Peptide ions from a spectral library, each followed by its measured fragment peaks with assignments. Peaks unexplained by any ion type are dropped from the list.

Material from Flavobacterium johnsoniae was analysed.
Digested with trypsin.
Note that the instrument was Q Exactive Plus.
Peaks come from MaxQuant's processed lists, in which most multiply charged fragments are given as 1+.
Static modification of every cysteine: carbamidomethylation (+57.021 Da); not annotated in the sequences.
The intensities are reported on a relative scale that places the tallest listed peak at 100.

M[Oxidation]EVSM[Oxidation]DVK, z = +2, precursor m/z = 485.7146
72.082/40 [immonium V],
84.045/12 [immonium E-18],
84.081/34 [immonium K-17],
129.102/56 [y1-18],
130.086/25 [y1-17],
147.113/57 [y1],
246.181/100 [y2],
249.091/50 [a2],
277.085/23 [b2],
312.154/10 [b3-64],
376.153/31 [b3],
531.279/20 [y5-64],
595.276/79 [y5],
630.343/33 [y6-64],
694.344/41 [y6]
Probability correct: 0.99